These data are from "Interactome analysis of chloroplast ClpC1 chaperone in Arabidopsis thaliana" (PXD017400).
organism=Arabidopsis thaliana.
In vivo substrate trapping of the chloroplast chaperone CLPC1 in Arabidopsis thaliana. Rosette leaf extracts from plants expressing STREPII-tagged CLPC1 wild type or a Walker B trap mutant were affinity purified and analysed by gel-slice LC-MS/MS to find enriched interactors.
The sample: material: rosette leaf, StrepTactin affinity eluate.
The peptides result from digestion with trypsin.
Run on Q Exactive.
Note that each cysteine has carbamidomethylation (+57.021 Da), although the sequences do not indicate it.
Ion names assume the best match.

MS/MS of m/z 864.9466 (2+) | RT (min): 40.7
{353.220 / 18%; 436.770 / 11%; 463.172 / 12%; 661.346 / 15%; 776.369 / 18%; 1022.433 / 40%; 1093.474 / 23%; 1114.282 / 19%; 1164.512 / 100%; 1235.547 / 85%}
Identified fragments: 661.346 = y5, 776.369 = y6, 1022.433 = y8, 1093.474 = y9, 1164.512 = y10, 1235.547 = y11, 353.220 = int. PALA
Sequences that fit:
1. VLPALAAAMDDFQNPR | 0.90
Modified residues: none
Calculated monoisotopic mass: 1727.8665 Da
Mass error: +7.0 ppm
Share of listed intensity explained: 88%
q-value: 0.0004
Precursor neutral mass: 1727.879 Da